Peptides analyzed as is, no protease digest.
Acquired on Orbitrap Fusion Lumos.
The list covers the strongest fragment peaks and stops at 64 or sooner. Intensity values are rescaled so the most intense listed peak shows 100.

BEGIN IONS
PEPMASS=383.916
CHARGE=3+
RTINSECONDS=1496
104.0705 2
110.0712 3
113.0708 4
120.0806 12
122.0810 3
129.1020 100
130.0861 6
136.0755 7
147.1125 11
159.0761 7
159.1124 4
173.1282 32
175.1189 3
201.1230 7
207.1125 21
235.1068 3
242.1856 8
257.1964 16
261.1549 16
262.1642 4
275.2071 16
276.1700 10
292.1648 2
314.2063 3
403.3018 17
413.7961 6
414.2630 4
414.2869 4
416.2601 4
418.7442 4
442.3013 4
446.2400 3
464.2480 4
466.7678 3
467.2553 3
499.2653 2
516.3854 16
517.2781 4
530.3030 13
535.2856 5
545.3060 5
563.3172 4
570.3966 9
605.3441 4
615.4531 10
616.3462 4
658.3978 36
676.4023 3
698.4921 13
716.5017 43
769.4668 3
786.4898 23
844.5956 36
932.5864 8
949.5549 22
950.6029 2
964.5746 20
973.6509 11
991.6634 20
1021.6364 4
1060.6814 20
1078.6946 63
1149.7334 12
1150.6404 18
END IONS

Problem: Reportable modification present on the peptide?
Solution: No, nothing to report.

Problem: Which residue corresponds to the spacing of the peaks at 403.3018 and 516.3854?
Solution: The spacing of 113.0836 matches leucine or isoleucine (L/I), whose residue mass is 113.0841.

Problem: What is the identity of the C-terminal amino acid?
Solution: K (lysine).

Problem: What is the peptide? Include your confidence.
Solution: ASFKTVIKKK
Chance of being right: 0.99
Other candidates: n/a

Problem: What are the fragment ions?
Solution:
120.0806	immonium F
129.1020	y1-H2O
130.0861	y1-NH3
147.1125	y1
159.0761	b2
173.1282	int TV-CO
201.1230	int TV
207.1125	int SF-CO
235.1068	int SF
242.1856	int IK
257.1964	y2-H2O
275.2071	y2
276.1700	int FK
314.2063	int TVI
403.3018	y3
413.7961	y7-H2O(2+)
414.2869	y7-NH3(2+)
442.3013	int KTVI
464.2480	int SFKT
516.3854	y4
517.2781	b5-H2O
535.2856	b5
615.4531	y5
616.3462	b6-H2O
698.4921	y6-H2O
716.5017	y6
844.5956	y7
973.6509	y8-H2O
991.6634	y8
1060.6814	y9-H2O
1078.6946	y9
1149.7334	parent

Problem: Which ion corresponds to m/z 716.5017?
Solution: m/z 716.5017 is due to y6, that is, the last 6 residues (TVIKKK), charge 1+.